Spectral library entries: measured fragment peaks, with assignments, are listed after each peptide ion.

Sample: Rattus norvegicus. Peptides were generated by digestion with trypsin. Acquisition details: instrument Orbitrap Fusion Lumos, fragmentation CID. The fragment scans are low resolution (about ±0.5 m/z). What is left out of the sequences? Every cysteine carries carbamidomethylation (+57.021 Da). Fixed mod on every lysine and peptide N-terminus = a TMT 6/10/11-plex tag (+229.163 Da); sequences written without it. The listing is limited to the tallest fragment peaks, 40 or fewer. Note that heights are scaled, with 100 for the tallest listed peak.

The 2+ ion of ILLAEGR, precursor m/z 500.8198
158.1 (5%) y_1-NH3 / 215.1 (5%) y_2-NH3 / 230.2 (13%) / 232.1 (54%) y_2 / 315.3 (8%) a_1 / 330.7 (6%)
343.2 (13%) b_1 / 376.2 (8%) / 432.2 (4%) y_4 / 433.3 (12%) / 434.4 (4%) / 442.2 (5%)
449.0 (12%) / 456.3 (13%) b_2 / 479.8 (4%) / 484.5 (7%) / 486.5 (4%) / 489.6 (9%)
491.7 (19%) parent-H2O++ / 494.6 (9%) / 523.4 (6%) / 534.1 (19%) / 534.8 (8%) / 545.2 (6%) y_5
562.9 (4%) / 569.4 (17%) b_3 / 640.4 (19%) b_4 / 658.3 (24%) y_6 / 671.5 (9%) / 741.5 (8%) a_5
769.4 (100%) b_5 / 770.4 (4%) b_5 isotope / 771.4 (7%) / 826.5 (10%) b_6 / 841.4 (6%) / 842.5 (20%)
843.5 (10%) / 844.5 (14%) / 846.5 (4%) / 897.4 (7%)
Confidence: very high, 99%